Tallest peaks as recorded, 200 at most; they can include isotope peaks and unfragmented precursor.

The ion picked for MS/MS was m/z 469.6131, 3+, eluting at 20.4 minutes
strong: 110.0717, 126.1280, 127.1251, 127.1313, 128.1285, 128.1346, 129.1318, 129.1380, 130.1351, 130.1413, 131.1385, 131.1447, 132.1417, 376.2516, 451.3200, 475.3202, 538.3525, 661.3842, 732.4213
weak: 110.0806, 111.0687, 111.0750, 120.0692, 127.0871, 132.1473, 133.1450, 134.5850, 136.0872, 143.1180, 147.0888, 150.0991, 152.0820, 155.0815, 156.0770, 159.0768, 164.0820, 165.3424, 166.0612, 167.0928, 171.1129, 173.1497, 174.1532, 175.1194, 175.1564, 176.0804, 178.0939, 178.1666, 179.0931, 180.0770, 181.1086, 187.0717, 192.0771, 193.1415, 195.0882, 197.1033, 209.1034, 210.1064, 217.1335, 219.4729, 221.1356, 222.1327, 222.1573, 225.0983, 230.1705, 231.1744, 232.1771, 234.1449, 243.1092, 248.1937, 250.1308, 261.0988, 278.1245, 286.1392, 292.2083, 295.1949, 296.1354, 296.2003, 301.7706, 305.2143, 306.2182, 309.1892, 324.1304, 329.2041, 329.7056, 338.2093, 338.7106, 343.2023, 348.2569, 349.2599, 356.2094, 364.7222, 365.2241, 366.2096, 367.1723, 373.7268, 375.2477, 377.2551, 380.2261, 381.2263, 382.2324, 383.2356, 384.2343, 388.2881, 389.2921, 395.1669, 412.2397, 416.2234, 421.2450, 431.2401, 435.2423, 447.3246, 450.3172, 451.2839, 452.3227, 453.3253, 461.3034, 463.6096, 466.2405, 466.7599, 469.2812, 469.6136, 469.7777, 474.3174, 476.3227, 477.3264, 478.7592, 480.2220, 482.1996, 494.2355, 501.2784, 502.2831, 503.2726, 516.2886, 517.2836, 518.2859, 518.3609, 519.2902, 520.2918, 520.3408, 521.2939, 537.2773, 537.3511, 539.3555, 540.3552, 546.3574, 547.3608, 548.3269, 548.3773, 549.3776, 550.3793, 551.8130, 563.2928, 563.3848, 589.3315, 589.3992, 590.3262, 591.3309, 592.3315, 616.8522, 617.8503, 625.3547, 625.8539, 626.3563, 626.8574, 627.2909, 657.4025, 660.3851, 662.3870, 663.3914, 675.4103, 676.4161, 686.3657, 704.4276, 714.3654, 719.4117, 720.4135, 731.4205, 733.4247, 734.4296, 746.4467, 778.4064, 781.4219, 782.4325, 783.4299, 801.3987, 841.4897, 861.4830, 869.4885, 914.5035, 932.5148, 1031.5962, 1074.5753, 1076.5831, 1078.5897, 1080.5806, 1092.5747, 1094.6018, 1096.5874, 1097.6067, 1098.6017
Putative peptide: [TMTpro]-AVADAHSK[TMTpro], confident, 99%
Modifications: a TMTpro tag on the N-terminus and a TMTpro tag on K8; Mass error: +0.0 ppm; Share of listed intensity explained: 87%; Precursor neutral mass: 1405.817 Da
Assignments:
immonium H 110.0717
immonium H+i 111.0750
reporter 126.1280
reporter 127.1251
reporter 127.1313
reporter 128.1285
reporter 128.1346
reporter 129.1318
reporter 129.1380
reporter 130.1351
reporter 130.1413
reporter 131.1385
reporter 131.1447
reporter 132.1417
reporter 132.1473
reporter 133.1450
int. VA-CO 143.1180
int. AD-CO 159.0768
int. VA 171.1129
int. AH-CO 181.1086
int. AD 187.0717
int. HS-CO 197.1033
int. AH 209.1034
int. AH+i 210.1064
int. HS 225.0983
int. AHS-H2O 278.1245
int. VAD 286.1392
int. AHS 296.1354
whole tag 305.2143
whole tag+i 306.2182
int. DAH 324.1304
y3-H2O^2 329.2041
y3-H2O^2+i 329.7056
y3^2 338.2093
y3^2+i 338.7106
a1 348.2569
a1+i 349.2599
y4-H2O^2 364.7222
y4-H2O^2+i 365.2241
y4^2 373.7268
b1 376.2516
b1+i 377.2551
int. ADAH 395.1669
y5^2 431.2401
b6^2 435.2423
a2 447.3246
y1 451.3200
y1+i 452.3227
y1+2i 453.3253
parent-H2O^3 463.6096
y6^2 466.7599
parent^3 469.6136
b2 475.3202
b2+i 476.3227
b2+2i 477.3264
b7^2 478.7592
y7^2 516.2886
a3 518.3609
y2-H2O 520.3408
y2 538.3525
y2+i 539.3555
y2+2i 540.3552
b3 546.3574
b3+i 547.3608
y3-H2O 657.4025
b4 661.3842
b4+i 662.3870
b4+2i 663.3914
y3 675.4103
y3+i 676.4161
a5 704.4276
b5 732.4213
b5+i 733.4247
b5+2i 734.4296
y4 746.4467
a6 841.4897
y5 861.4830
b6 869.4885
y6-H2O 914.5035
y6 932.5148

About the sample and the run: Material from Arabidopsis thaliana was analysed. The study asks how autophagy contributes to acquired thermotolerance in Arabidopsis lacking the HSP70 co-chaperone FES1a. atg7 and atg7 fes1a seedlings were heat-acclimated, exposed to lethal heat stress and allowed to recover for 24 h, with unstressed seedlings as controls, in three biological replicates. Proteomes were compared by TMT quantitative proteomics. Experimental condition: material: seedlings; medium: MS solid medium. The peptides result from digestion with trypsin. Spectra were recorded on Q Exactive HF using HCD fragmentation.